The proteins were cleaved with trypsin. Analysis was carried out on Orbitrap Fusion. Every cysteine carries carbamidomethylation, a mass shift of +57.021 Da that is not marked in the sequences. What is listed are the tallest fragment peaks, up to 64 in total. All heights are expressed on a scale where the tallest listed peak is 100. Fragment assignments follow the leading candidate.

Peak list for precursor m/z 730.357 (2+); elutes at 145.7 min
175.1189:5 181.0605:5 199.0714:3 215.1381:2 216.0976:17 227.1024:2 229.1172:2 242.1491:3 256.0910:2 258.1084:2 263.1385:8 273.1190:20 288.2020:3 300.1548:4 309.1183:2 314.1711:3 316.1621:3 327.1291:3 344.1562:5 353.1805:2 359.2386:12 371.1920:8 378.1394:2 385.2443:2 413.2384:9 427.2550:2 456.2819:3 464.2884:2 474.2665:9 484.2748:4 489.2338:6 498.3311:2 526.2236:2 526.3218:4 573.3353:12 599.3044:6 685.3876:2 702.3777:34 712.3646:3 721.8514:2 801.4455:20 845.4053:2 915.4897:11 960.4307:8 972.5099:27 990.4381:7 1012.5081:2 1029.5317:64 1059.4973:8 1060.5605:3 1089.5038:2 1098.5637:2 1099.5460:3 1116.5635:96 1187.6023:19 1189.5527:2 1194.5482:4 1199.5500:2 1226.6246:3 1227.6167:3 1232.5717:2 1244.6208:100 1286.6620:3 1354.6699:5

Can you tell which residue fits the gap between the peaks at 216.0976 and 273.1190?
The observed gap, 57.0214, agrees with the residue mass of glycine (G), 57.0215.

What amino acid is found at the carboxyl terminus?
Arginine (R).

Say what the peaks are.
175.12 is y1 +R | 288.20 is y2 +L | 359.24 is y3 +A | 474.27 is y4 +D | 573.34 is y5 +V | 702.38 is y6 +E | 801.45 is y7 +V | 915.49 is y8 +N | 972.51 is y9 +G | 1029.53 is y10 +G | 1116.56 is y11 +S | 1187.60 is y12 +A | 1244.62 is y13 +G | 216.10 is b2 +SQ | 273.12 is b3 +G | 344.16 is b4 +A | 1012.51 is y10-17 | 1099.55 is y11-17 | 1354.67 is y14-18 | 199.07 is b2-17 | 256.09 is b3-17 | 327.13 is b4-17 | 316.16 is a4 | 721.85 is parent-17(2+) | 229.12 is int. VE | 300.15 is int. DAL

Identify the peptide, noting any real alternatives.
SQGASGGNVEVDALR
Confidence in the match: 0.99

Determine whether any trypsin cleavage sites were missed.
Zero missed sites.

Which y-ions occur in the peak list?
y1, y2, y3, y4, y5, y6, y7, y8, y9, y10, y11, y12 and y13.

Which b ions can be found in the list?
b2, b3 and b4.

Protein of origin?
Serine hydroxymethyltransferase (glyA, A0A0V8RXU4), residues 397 to 411.